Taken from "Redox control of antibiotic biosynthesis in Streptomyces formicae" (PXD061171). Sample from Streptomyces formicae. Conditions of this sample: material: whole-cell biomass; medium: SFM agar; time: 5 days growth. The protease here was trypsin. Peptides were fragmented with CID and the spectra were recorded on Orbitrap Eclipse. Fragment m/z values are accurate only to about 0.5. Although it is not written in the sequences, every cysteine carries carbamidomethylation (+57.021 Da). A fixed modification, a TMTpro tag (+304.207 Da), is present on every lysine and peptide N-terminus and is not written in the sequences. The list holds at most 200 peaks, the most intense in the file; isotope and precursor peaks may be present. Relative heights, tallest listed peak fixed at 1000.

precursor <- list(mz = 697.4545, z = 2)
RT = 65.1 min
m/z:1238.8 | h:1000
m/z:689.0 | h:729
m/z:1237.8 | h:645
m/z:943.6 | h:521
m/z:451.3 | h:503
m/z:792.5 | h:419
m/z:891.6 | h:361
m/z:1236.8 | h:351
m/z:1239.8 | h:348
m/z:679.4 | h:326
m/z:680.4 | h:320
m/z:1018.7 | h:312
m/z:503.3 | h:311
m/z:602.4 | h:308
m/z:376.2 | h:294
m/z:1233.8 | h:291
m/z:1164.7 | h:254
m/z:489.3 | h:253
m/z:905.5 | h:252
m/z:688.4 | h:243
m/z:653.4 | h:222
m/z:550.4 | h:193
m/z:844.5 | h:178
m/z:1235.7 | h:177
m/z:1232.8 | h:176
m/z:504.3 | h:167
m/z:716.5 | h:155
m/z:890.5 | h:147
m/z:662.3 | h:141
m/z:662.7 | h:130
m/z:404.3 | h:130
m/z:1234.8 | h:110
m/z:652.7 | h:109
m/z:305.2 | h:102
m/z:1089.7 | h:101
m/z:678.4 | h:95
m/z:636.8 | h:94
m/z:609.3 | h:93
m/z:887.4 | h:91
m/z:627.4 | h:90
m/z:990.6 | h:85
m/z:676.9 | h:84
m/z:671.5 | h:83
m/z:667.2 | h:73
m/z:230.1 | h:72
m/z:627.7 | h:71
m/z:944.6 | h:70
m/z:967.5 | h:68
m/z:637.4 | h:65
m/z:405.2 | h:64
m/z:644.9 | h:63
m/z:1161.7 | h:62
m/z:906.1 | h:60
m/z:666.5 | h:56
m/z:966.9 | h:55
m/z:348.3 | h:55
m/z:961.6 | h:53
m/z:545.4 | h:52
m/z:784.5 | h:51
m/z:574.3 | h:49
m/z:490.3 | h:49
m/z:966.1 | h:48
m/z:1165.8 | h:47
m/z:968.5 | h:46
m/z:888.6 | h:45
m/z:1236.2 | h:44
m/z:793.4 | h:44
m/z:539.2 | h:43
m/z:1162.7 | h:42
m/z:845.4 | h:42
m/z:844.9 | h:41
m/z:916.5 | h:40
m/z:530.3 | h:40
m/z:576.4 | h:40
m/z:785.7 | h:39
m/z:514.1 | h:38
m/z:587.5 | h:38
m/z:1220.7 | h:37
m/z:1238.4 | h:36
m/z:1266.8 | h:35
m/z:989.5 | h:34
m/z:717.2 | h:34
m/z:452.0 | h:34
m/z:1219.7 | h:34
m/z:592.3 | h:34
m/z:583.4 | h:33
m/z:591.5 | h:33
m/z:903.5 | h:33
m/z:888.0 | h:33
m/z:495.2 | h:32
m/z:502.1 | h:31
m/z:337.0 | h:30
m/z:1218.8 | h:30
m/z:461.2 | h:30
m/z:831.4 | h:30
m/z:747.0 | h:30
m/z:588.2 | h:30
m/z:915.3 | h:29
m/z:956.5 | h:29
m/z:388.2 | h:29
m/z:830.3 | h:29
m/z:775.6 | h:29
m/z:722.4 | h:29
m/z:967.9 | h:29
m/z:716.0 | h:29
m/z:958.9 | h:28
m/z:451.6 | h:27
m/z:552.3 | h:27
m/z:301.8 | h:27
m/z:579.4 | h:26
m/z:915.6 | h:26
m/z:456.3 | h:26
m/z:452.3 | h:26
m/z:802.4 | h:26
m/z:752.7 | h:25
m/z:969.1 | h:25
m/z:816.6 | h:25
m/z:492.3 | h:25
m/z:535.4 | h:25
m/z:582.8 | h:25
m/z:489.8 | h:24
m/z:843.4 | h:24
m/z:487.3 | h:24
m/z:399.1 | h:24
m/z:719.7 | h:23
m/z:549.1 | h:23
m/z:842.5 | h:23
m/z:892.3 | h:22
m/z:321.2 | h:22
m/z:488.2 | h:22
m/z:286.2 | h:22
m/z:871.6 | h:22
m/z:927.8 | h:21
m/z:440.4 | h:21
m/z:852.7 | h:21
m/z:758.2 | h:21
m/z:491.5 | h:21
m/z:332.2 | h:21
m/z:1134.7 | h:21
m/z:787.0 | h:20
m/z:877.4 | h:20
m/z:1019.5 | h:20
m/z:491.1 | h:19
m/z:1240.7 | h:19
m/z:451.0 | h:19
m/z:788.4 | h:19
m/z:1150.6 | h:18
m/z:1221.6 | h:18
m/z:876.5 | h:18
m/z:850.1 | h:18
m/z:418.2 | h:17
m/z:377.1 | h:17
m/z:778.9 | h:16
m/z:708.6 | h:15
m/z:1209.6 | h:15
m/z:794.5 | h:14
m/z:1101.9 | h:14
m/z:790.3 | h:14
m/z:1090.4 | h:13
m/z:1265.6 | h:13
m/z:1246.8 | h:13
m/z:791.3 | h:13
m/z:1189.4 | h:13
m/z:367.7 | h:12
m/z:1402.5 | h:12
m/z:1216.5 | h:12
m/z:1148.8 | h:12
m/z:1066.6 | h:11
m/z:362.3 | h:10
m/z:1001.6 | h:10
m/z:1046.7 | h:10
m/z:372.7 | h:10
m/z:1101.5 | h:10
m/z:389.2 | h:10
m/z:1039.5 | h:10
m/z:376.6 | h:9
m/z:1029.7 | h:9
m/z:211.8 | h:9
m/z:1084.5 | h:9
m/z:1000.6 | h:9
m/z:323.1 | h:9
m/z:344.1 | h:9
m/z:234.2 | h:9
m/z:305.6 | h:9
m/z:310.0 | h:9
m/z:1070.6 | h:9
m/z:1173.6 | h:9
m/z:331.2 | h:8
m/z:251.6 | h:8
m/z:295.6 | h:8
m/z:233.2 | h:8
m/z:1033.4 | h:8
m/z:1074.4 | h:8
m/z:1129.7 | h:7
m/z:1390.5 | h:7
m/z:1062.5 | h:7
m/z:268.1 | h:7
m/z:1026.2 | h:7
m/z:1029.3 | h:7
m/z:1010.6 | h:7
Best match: ALLNQVK, almost certain
Mods: only the fixed ones
Elemental formula: C51[13C]14H114N12[15N]4O16
Calculated mass: 1392.8950 Da
Explained intensity: 24%
Backbone bonds with an ion: 6 of 6
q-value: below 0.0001
Protein: Cell envelope-associated transcriptional attenuator LytR-CpsA-Psr (KY5_5476, A0A291QG78)
Protein's organism: Streptomyces formicae
Precursor neutral mass: 1392.894 Da
Stretches of unproven order: none
Fragment ions:
a1	348.3
b1	376.2
y1	451.3
b2	489.3
y2	550.4
b3	602.4
y3	678.4
b4	716.5
y4	792.5
y4 M+1	793.4
b5	844.5
y5	905.5
b6	943.6
b6 M+1	944.6
y6	1018.7
y6 M+1	1019.5